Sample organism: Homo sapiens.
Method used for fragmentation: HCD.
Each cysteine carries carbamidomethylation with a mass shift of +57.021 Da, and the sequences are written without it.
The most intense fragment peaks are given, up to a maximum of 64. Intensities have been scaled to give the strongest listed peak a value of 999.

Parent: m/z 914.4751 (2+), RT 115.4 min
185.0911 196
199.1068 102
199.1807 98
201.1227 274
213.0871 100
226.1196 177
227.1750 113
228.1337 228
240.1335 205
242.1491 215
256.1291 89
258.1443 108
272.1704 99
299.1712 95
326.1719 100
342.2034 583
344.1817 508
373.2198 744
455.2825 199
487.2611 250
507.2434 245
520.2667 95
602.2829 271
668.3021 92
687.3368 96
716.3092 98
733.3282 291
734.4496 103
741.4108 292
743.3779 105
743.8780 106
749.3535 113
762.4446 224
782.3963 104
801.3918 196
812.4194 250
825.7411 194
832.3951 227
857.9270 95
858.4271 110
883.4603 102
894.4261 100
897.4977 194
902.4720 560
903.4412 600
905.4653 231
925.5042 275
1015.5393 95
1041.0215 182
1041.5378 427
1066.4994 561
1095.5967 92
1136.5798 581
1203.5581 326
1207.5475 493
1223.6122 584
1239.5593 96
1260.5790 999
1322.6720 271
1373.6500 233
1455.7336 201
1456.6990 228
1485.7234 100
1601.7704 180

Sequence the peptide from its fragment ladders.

At charge 2+, a precursor m/z of 914.4751 gives a neutral mass of 1826.936 Da.

Series: y; read from: C-terminus; start: water plus a proton (19.018):
y(n) 373.2198: +354.2020 = a stretch of undetermined residues
y(n) 487.2611: +114.0413 = N
y(n) 602.2829: +115.0218 = maybe D
y(n) 733.3282: +131.0453 = M
y(n) 832.3951: +99.0669 = V
y(n) 903.4412: +71.0461 = A
y(n) 1066.4994: +163.0582 = Y
y(n) 1203.5581: +137.0587 = H
y(n) 1260.5790: +57.0209 = G
y(n) 1373.6500: +113.0710 = L/I
y(n) 1601.7704: +228.1204 = a gap that fits D + L/I, or E + V (order open)
Delta (MH+ - last y): 226.17 = maybe L/I + L/I

b-ion ladder, read starting at the N-terminus, from a single proton (1.007):
b2 227.1750: +226.1677 = maybe L/I + L/I
b3 342.2034: +115.0284 = D
b4 455.2825: +113.0791 = L/I
b(n) 762.4446: +307.1621 = a stretch of undetermined residues
b(n) 925.5042: +163.0596 = Y
b(n) 1455.7336: +530.2294 = a stretch of undetermined residues
From the last b ion to the whole peptide (MH+ - H2O): 354.20 = a stretch of undetermined residues

Result: <gap 226.1677>DLLGHYAVM<gap 115.0218>N<gap 354.2020>, incomplete where a mass is shown. Mass does not tell L from I, so L stands for either.

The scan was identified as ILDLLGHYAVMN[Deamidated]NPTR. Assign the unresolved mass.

226.1677: IL, 226.168 by calculation
115.0218: N[Deamidated], 115.027 by calculation
354.2020: PTR, 354.202 by calculation
Whole peptide: calculated 1826.935 Da, measured 1826.936.

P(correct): 0.85
Close rivals: ILDLLGHYAVMNN[Deamidated]PTR, 0.15
What each peak is (first sequence): 1260.5790 (y11), 373.2198 (y3), 903.4412 (y8), 342.2034 (b3), 1066.4994 (y9), 1203.5581 (y10), 733.3282 (y6), 925.5042 (b8), 602.2829 (y5), 487.2611 (y4), 1373.6500 (y12), 905.4653 (p-H2O^2+), 832.3951 (y7), 762.4446 (b7), 1455.7336 (b13), 455.2825 (b4), 801.3918 (y14^2+), 1601.7704 (y14), 227.1750 (b2), 858.4271 (y15^2+ isotope), 743.8780 (y13^2+), 734.4496 (a7), 199.1068 (internal PT), 199.1807 (a2), 716.3092 (y6-NH3), 687.3368 (y12^2+), 857.9270 (y15^2+)